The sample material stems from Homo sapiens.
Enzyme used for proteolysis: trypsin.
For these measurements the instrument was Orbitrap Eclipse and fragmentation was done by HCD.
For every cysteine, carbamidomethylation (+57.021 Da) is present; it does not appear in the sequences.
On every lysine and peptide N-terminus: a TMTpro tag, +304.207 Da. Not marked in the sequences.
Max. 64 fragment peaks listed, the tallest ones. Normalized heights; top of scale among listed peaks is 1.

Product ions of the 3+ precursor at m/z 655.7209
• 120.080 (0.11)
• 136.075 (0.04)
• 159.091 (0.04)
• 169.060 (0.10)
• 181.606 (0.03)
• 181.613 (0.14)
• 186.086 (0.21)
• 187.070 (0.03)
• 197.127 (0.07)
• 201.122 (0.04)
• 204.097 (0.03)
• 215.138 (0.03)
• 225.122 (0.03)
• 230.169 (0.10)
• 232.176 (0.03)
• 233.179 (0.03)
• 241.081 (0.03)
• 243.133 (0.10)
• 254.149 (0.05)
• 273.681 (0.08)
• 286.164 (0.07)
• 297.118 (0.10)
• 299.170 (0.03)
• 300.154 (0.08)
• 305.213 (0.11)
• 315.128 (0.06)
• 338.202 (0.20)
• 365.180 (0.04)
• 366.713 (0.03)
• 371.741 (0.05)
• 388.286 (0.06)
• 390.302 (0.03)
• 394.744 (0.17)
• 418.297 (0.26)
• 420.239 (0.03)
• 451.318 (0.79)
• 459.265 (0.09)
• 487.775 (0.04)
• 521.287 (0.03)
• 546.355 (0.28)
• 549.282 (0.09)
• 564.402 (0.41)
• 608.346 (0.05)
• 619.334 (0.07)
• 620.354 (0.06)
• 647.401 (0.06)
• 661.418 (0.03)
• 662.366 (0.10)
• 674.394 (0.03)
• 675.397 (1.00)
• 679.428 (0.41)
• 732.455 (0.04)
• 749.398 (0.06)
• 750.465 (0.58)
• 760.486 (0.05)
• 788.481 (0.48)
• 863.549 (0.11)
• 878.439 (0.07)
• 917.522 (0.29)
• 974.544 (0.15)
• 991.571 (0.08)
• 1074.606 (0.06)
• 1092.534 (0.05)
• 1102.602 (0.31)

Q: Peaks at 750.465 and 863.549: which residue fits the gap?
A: They sit 113.084 apart, and that matches leucine or isoleucine (L/I) (residue mass 113.084).

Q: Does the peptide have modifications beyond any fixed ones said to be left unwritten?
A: Negative.

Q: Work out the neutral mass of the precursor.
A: 1964.141 Da, obtained as 3 × (m/z − 1.00728).

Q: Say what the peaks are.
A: y1 +K at 451.318 | y2 +L at 564.402 | y3 +D at 679.428 | y4 +A at 750.465 | y5 +I at 863.549 | b1 +L at 418.297 | b2 +Q at 546.355 | b3 +E at 675.397 | b4 +L at 788.481 | b5 +E at 917.522 | b6 +G at 974.544 | b7 +Q at 1102.602 | y3-H2O at 661.418 | y4-H2O at 732.455 | a1 at 390.302 | a3 at 647.401 | a4 at 760.486 | a7 at 1074.606 | int. EG-H2O at 169.060 | int. GQ at 186.086 | int. EG at 187.070 | int. EL-CO at 215.138 | int. EL-H2O at 225.122 | int. EL at 243.133 | int. EGQ-H2O at 297.118 | int. GQI at 299.170 | int. LEG at 300.154 | int. EGQ at 315.128 | intact tag at 305.213

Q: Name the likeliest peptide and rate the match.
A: LQELEGQIADLK, 0.99

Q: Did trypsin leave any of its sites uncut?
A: None present.

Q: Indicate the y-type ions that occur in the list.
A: y1, y2, y3, y4 and y5.

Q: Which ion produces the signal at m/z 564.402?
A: The signal at m/z 564.402 corresponds to y2, namely the last 2 residues (LK), charge 1+.